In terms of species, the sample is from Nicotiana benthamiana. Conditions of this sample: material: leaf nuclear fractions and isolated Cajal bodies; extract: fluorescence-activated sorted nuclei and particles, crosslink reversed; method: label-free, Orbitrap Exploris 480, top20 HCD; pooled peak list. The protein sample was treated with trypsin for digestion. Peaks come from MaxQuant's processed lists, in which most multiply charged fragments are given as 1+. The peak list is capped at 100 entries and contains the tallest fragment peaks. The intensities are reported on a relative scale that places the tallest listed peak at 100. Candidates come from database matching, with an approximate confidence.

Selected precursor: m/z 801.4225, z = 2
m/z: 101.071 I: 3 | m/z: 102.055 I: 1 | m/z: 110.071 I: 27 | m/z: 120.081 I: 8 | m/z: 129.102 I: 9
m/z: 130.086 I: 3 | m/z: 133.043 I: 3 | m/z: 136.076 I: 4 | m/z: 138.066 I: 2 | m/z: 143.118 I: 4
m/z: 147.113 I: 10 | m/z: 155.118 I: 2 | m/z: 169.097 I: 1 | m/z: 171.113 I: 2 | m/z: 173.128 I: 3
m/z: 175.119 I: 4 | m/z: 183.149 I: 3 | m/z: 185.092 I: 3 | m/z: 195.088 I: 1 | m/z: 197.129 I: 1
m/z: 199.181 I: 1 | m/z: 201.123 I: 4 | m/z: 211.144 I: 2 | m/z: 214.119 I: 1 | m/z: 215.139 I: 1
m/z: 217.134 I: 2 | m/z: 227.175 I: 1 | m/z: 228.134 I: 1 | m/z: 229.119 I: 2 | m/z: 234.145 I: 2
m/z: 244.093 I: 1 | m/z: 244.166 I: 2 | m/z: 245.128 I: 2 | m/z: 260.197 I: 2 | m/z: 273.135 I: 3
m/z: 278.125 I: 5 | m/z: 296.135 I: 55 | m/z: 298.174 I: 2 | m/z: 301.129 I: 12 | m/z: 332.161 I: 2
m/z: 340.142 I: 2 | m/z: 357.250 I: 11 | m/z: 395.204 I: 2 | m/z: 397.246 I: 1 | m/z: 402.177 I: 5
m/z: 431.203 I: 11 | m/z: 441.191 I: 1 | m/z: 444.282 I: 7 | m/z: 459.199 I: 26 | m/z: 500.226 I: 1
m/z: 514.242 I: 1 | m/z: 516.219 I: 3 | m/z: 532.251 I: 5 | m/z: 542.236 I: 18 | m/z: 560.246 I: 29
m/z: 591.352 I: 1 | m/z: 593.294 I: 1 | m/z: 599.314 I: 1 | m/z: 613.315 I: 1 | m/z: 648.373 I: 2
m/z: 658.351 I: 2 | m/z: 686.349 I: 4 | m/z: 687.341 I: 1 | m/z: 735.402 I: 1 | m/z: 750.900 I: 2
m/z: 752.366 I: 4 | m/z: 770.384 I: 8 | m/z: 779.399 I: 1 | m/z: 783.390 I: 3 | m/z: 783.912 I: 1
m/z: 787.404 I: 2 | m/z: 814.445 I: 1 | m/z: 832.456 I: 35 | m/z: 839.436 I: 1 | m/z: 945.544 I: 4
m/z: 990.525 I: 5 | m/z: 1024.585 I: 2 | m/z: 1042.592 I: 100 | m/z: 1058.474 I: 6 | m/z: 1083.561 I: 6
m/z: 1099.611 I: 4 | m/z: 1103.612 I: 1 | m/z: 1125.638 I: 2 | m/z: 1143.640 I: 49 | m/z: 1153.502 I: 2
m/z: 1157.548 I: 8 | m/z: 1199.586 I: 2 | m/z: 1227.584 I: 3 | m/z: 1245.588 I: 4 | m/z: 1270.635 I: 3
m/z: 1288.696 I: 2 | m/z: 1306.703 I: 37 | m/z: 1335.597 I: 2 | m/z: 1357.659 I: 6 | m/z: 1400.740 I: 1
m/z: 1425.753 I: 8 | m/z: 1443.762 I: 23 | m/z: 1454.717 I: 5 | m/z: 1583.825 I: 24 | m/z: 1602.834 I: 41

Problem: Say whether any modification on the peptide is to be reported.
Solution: No.

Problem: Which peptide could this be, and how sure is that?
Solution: TGHYTPLPSGFSPLK [99%]

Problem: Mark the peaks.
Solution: 147.11 is y(1) +K | 260.20 is y(2) +L | 357.25 is y(3) +P | 444.28 is y(4) +S | 591.35 is y(5) +F | 648.37 is y(6) +G | 735.40 is y(7) +S | 832.46 is y(8) +P | 945.54 is y(9) +L | 1042.59 is y(10) +P | 1143.64 is y(11) +T | 1306.70 is y(12) +Y | 1443.76 is y(13) +H | 750.90 is y(14)^2 +G | 296.14 is b(3) +TGH | 459.20 is b(4) +Y | 560.25 is b(5) +T | 770.38 is b(7) +PL | 1245.59 is b(12) | 129.10 is y(1)-H2O | 130.09 is y(1)-NH3 | 814.45 is y(8)-H2O | 1024.59 is y(10)-H2O | 1125.64 is y(11)-H2O | 1288.70 is y(12)-H2O | 1425.75 is y(13)-H2O | 278.13 is b(3)-H2O | 441.19 is b(4)-H2O | 542.24 is b(5)-H2O | 752.37 is b(7)-H2O | 1227.58 is b(12)-H2O | 431.20 is a(4) | 532.25 is a(5) | 183.15 is int PL-CO | 185.09 is int PS | 195.09 is int GH | 211.14 is int PL | 273.14 is int HY-CO | 298.17 is int LPS | 301.13 is int HY | 332.16 is int FSP | 402.18 is int HYT | 110.07 is imm(H) | 120.08 is imm(F) | 136.08 is imm(Y)

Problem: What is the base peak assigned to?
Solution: m/z 1042.592 is due to y(10), that is, the last 10 residues (PLPSGFSPLK), charge 1+.

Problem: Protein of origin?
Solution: H/ACA ribonucleoprotein complex subunit 4 (LOC104235961, A0A1U7XNN1, Nicotiana sylvestris), residues 68 to 82 (not unique: other genes encoding it, 2).

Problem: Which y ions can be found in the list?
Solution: y1, y2, y3, y4, y5, y6, y7, y8, y9, y10, y11, y12, y13 and y14.

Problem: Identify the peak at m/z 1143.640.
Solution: At m/z 1143.640: y(11), corresponding to the last 11 residues (TPLPSGFSPLK), charge 1+.